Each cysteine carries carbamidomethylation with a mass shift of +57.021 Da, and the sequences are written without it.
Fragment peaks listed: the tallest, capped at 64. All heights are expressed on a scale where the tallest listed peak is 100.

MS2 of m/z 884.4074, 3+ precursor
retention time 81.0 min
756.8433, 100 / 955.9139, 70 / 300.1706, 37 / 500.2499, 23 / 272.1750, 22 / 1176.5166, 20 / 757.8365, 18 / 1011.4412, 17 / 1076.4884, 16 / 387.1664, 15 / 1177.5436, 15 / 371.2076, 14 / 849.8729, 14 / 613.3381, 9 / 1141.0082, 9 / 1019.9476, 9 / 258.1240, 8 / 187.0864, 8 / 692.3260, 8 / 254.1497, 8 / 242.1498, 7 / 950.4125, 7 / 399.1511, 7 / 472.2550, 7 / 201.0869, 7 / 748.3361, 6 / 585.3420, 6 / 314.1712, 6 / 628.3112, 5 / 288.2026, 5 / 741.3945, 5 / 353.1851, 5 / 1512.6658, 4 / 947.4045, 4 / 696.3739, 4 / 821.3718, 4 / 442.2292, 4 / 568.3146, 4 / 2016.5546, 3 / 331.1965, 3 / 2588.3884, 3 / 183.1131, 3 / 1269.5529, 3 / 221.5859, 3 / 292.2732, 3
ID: IWAELQPDADPHGRDEEGGASTSGR - strong
Modifications: none | Calculated mass: 2650.2008 Da | Error: -0.2 ppm | Backbone bonds with an ion: 11 of 24 | Protein: KOW domain-containing protein (CHLRE_07g330450v5, A0A2K3DJU3) | Residues: 171-195 | Residues the ladder does not order: P7-D8, A9-D10, P11-D15, G18-R25
Matched peaks:
756.8433, 100 y15++ / 955.9139, 70 y19++ / 300.1706, 37 b2 / 500.2499, 23 b4 / 272.1750, 22 a2 / 1176.5166, 20 y23++ / 757.8365, 18 ? / 1011.4412, 17 y20-NH3++ / 1076.4884, 16 y21++ / 387.1664, 15 WAE internal / 1177.5436, 15 ? / 371.2076, 14 b3 / 849.8729, 14 y17++ / 613.3381, 9 b5 / 1141.0082, 9 y22++ / 1019.9476, 9 y20++ / 258.1240, 8 WA internal / 187.0864, 8 ? / 692.3260, 8 y8 / 254.1497, 8 ? / 242.1498, 7 LQ internal / 950.4125, 7 y10 / 399.1511, 7 PDAD internal / 472.2550, 7 a4 / 201.0869, 7 AE internal / 748.3361, 6 y15-NH3++ / 585.3420, 6 a5 / 314.1712, 6 AEL internal / 628.3112, 5 ? / 288.2026, 5 ? / 741.3945, 5 b6 / 353.1851, 5 ? / 1512.6658, 4 y15 / 947.4045, 4 y19-NH3++ / 696.3739, 4 ? / 821.3718, 4 y9 / 442.2292, 4 AELQ internal / 568.3146, 4 ? / 2016.5546, 3 ? / 331.1965, 3 ? / 2588.3884, 3 ? / 183.1131, 3 ? / 1269.5529, 3 y24++ / 221.5859, 3 ? / 292.2732, 3 ?

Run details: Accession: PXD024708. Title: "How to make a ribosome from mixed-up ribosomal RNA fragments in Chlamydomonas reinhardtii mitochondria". Organism: Chlamydomonas reinhardtii. Enzymatic digestion was performed using trypsin. Instrument of acquisition: Q Exactive.